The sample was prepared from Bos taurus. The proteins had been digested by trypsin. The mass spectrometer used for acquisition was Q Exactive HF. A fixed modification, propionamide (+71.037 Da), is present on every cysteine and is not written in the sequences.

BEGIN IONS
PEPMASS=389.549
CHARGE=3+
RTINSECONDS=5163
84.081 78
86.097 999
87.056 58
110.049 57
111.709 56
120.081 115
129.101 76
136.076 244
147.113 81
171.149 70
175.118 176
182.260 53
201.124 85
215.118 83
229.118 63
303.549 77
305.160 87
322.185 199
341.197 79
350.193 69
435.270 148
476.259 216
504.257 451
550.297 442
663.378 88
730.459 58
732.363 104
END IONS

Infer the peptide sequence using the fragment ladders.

A precursor at m/z 389.549 with charge 3+ means a neutral mass of 1165.625 Da.

With water plus a proton (19.018) as the starting point, the y ladder from the C-terminus reads:
y1 175.118: +156.100 = R
y2 322.185: +147.067 = F
y3 435.270: +113.085 = L/I
y4 550.297: +115.027 = D
y5 663.378: +113.081 = L/I
Last y ion to whole peptide (MH+): 503.25 = a gap, not read here

b series, N-terminal end first, starting from the mass of a proton (1.007):
b 341.197: +340.190 = a gap, not read here
b 504.257: +163.060 = Y
b 732.363: +228.106 = a gap (could be D + L/I, or E + V, or M + P, in either order)
From the final b ion to the full peptide (MH+, water subtracted): 416.26 = a gap, not read here

These singly charged ions give only part of the sequence: <gap 340.190>YLDLFR. I and L are not distinguished.

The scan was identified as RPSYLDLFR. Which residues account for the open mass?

340.190 = RPS (calculated 340.186)
Total: 1165.624 Da calculated, 1165.625 Da from the precursor.

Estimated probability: 0.99
Fragment matches: 86.10 -> imm. L/I, 120.08 -> imm. F, 136.08 -> imm. Y, 175.12 -> y(1), 201.12 -> int. LD-CO, 229.12 -> int. LD, 305.16 -> y(2)-NH3, 322.19 -> y(2), 341.20 -> b(3), 435.27 -> y(3), 476.26 -> a(4), 504.26 -> b(4), 550.30 -> y(4), 663.38 -> y(5), 732.36 -> b(6)